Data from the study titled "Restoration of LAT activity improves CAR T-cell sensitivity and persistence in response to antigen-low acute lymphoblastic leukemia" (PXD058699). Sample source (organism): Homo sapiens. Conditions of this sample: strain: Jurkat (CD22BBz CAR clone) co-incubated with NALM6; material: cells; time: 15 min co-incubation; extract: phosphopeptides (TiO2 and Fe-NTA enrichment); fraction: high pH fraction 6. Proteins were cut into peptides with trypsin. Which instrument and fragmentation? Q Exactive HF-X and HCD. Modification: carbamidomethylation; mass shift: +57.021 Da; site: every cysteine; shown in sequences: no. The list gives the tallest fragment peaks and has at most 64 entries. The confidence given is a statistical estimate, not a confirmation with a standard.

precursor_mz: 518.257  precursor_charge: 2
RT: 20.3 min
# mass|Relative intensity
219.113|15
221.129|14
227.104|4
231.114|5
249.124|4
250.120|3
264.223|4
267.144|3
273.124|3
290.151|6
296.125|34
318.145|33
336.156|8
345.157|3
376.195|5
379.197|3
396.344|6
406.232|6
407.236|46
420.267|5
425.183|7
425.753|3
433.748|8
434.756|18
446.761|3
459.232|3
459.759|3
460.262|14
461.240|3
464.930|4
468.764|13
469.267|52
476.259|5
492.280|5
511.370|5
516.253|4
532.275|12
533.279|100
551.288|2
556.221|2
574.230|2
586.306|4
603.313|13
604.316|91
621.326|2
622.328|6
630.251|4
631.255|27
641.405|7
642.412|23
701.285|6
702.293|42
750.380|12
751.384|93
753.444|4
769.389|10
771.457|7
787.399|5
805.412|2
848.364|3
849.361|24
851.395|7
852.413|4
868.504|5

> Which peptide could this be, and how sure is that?
S(ph)PEMDK(+4)LK(+4) (prob. 0.99)

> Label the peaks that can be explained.
469.267 (precursor-98^2); 296.125 (b3-98); 642.412 (y5); 434.756 (y7^2); 771.457 (y6); 396.344 (y3); 787.399 (b7-98); 868.504 (y7); 511.370 (y4); 264.223 (y2); 753.444 (y6-18); 425.753 (y7-18^2)

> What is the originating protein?
Zinc finger ZZ-type and EF-hand domain-containing protein 1 (ZZEF1, O43149), residues 240 to 247.

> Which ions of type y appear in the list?
y2, y3, y4, y5, y6 and y7.